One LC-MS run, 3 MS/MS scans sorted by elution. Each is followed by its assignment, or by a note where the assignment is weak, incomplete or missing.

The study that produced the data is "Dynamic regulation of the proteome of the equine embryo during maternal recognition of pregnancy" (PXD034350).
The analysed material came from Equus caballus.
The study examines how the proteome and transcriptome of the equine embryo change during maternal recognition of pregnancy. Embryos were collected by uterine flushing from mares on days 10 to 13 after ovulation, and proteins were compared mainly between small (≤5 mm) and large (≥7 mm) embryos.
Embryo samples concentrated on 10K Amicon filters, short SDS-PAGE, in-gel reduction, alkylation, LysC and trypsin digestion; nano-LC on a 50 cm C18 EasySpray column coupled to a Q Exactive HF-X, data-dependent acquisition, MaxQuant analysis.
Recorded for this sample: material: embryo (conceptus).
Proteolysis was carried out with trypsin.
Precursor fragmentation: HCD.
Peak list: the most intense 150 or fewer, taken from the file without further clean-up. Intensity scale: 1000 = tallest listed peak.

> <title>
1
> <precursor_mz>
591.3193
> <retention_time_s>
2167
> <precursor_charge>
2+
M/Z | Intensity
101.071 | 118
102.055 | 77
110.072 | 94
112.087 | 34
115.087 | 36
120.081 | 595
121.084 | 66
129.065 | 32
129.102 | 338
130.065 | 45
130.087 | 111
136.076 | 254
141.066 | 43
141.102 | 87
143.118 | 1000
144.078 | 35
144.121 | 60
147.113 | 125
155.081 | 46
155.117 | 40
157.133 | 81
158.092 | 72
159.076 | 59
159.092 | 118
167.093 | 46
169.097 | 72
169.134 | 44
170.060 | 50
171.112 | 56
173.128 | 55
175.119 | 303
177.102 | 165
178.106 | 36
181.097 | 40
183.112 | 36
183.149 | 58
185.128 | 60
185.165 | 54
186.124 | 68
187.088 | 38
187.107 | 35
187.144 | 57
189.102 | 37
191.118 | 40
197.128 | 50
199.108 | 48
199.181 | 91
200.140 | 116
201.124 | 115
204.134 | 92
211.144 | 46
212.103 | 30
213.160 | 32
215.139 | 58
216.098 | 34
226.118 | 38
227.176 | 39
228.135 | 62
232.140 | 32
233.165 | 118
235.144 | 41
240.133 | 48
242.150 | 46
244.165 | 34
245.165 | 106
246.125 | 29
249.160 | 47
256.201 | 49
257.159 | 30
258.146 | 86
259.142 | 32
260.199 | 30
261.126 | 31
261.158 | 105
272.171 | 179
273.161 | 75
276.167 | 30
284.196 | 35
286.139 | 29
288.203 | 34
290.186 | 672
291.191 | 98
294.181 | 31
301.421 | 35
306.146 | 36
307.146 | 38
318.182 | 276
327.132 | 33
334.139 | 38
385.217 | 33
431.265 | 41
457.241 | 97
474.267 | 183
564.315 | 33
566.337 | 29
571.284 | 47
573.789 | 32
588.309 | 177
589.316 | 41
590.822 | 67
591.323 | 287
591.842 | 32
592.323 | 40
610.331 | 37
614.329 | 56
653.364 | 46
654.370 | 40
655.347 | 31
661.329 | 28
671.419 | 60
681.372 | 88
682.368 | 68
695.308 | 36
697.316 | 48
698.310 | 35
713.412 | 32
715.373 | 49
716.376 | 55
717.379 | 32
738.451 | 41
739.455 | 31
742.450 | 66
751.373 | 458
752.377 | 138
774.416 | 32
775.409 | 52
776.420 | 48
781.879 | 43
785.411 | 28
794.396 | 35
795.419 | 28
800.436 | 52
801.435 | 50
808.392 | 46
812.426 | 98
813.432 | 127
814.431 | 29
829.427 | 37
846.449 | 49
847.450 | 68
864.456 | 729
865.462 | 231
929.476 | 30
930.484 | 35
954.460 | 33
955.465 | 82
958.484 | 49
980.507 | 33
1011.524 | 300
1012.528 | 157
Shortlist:
* [Carbamidomethyl]-LFLYNPTTR (confidence 80%)
Fragment matches:
112.087	imm. R-NH3
120.081	imm. F
121.084	imm. F isotope
136.076	imm. Y
143.118	a1
144.121	a1 isotope
158.092	y1-NH3
171.112	b1
175.119	y1
181.097	int PT-H2O
199.108	int PT
212.103	int NP
233.165	int FL-CO
259.142	y2-NH3
261.158	int FL
276.167	y2
290.186	a2
291.191	a2 isotope
318.182	b2
431.265	b3
457.241	y4-NH3
474.267	y4
571.284	y5-NH3
588.309	y5
589.316	y5 isotope
591.323	precursor++
751.373	y6
752.377	y6 isotope
846.449	y7-H2O
864.456	y7
865.462	y7 isotope
1011.524	y8
1012.528	y8 isotope

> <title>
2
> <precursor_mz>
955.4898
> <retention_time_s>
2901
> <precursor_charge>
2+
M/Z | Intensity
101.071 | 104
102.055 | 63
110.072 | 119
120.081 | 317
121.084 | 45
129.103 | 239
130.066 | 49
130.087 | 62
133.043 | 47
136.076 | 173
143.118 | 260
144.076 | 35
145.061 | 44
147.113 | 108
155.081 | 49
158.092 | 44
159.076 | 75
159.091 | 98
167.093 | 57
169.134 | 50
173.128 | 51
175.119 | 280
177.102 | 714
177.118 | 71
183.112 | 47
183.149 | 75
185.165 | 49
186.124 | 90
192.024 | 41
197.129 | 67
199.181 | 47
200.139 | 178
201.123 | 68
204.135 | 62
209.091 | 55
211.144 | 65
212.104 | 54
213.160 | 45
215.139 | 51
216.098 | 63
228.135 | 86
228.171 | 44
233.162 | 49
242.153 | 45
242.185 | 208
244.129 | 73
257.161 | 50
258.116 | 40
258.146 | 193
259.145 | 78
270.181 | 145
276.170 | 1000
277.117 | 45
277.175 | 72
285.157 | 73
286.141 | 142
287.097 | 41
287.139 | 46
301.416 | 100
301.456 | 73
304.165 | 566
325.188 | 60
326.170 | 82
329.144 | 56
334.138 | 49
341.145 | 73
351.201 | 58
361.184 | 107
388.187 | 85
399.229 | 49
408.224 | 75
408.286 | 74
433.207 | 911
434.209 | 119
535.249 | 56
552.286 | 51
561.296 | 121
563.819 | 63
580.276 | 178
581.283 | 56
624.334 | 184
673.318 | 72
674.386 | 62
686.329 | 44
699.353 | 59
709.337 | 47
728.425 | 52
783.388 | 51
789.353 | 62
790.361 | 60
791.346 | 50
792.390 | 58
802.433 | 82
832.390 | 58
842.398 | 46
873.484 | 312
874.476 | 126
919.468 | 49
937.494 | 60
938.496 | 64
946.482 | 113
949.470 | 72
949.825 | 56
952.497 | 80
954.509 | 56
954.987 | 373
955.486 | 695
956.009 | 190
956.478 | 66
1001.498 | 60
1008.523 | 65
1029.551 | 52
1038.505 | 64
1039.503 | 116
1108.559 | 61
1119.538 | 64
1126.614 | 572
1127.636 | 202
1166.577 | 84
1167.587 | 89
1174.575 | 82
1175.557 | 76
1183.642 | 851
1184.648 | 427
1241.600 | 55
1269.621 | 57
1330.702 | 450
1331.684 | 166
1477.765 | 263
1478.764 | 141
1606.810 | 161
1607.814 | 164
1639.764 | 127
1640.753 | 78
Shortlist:
* [Carbamidomethyl]-FVEFFGPGVAQLSIADR (confidence 70%)
Fragment matches:
101.071	imm. Q
102.055	imm. E
120.081	imm. F
121.084	imm. F isotope
155.081	int GP
158.092	y1-NH3
173.128	int LS-CO
175.119	y1
177.102	a1
183.112	int LS-H2O
201.123	int LS
212.104	int GPG
228.135	int GVA
276.170	a2
277.117	int EF
277.175	a2 isotope
304.165	b2
325.188	int PGVA
361.184	y3
433.207	b3
434.209	b3 isotope
561.296	y5
563.819	y11++
580.276	b4
581.283	b4 isotope
674.386	y6
709.337	b5-H2O
802.433	y7
873.484	y8
946.482	precursor-H2O++
1029.551	y10
1108.559	b10
1126.614	y11
1183.642	y12
1184.648	y12 isotope
1330.702	y13
1331.684	b12-H2O
1477.765	y14
1478.764	y14 isotope
1606.810	y15
1607.814	y15 isotope

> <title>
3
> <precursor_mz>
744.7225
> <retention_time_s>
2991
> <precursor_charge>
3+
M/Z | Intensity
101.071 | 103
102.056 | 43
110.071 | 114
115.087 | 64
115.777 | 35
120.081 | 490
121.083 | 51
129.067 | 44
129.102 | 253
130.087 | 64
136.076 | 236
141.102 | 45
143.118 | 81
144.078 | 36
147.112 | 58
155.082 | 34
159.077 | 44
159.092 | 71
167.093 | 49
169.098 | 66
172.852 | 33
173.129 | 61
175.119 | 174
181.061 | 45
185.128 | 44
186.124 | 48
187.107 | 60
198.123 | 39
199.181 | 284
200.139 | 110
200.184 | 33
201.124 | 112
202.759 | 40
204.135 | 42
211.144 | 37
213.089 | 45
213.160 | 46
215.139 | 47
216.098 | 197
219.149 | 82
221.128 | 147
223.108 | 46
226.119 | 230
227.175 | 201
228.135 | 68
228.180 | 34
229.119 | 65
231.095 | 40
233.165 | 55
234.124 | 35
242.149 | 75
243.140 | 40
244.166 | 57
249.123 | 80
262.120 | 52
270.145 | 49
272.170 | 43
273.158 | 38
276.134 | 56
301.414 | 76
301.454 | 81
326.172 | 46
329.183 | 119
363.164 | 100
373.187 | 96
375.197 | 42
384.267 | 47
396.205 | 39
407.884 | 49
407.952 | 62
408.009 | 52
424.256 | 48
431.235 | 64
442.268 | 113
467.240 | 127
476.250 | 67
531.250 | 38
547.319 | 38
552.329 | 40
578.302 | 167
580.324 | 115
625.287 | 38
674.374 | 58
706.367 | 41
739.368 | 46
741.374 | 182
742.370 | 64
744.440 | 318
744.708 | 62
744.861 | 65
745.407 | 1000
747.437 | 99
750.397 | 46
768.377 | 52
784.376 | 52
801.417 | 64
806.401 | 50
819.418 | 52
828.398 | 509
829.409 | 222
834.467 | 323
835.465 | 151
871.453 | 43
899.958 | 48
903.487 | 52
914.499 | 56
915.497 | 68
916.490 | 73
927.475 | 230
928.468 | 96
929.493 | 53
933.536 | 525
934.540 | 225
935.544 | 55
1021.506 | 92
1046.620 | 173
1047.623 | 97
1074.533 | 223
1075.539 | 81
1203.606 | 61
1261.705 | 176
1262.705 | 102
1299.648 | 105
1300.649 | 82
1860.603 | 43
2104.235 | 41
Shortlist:
* TFNLLTELPQFVSYFQQR selected as M+1 (confidence 99%)
Mods: none
Bonds covered: 12 of 17
Protein's organism: Equus caballus
Residues whose order the peaks leave open: T1-F2, L5-E7, P9-Q10
Fragment matches:
101.071	imm. Q
102.056	imm. E
120.081	imm. F
121.083	imm. F isotope
136.076	imm. Y
175.119	y1
221.128	a2
249.123	b2
363.164	b3
373.187	int PQF
431.235	y3
442.268	int NLLT
476.250	b4
578.302	y4
741.374	y5
801.417	b7-H2O
819.418	b7
828.398	y6
829.409	y6 isotope
914.499	b8-H2O
915.497	b8-H2O isotope
927.475	y7
1074.533	y8
1075.539	y8 isotope
1299.648	y10
1300.649	y10 isotope